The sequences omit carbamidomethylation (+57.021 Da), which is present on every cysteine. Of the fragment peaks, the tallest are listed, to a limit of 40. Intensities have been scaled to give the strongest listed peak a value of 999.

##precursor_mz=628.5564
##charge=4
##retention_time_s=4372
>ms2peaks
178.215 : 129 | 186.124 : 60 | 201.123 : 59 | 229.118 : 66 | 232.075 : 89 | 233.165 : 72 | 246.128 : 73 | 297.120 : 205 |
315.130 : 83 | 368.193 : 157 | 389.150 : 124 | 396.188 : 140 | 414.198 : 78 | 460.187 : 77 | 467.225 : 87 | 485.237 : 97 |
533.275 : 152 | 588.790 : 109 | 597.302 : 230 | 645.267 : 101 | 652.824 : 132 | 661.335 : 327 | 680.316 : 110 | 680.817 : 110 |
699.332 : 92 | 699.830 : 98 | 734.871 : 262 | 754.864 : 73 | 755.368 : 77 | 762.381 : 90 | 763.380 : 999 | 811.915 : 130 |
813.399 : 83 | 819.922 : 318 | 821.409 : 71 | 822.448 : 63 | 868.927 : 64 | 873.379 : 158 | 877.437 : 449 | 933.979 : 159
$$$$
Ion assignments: 763.380 (y13(2+)) | 877.437 (y15(2+)) | 661.335 (y11(2+)) | 819.922 (y14(2+)) | 734.871 (y12(2+)) | 597.302 (y10(2+)) | 297.120 (b3-18) | 933.979 (y16(2+)) | 873.379 (b8) | 533.275 (y9(2+)) | 396.188 (b4-18) | 652.824 (y11-17(2+)) | 389.150 (int CLD) | 588.790 (y10-17(2+)) | 645.267 (b6) | 485.237 (b5) | 232.075 (int AC) | 467.225 (b5-18) | 315.130 (b3) | 414.198 (b4) | 460.187 (int ACLD) | 755.368 (y13-17(2+)+i) | 754.864 (y13-17(2+)) | 229.118 (int LD) | 868.927 (y15-17(2+)) | 201.123 (int LD-28)
Peptide call: EANVACLDLGFQQGADSERRFK (almost certain)
Chemical formula: C106H167N33O36S
Precursor error: -0.3 ppm
Intensity explained: 78%
Bond coverage: 11 of 21
Protein match: Complement factor I (EGK_16010, G7MTM3)
Protein's organism: Macaca mulatta
Residues the ladder does not order: E1-N3, G14-K22

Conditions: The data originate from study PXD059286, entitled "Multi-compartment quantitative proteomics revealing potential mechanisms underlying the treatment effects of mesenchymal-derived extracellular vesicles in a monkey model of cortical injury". The biological source of the sample is Macaca mulatta. Aged female rhesus monkeys received a cortical injury to the hand area of primary motor cortex and were given intravenous vehicle (PBS) or mesenchymal stromal cell-derived extracellular vesicles; brain tissue, CSF and plasma proteomes were profiled over time. These runs are depleted plasma collected 14 days after injury, before the second infusion, from six monkeys. Conditions of this sample: material: depleted plasma; health: cortical injury of primary motor cortex; time: 14 days after injury (before second infusion). Protein cleavage by trypsin. Instrument: Orbitrap Fusion Lumos; fragmentation: HCD.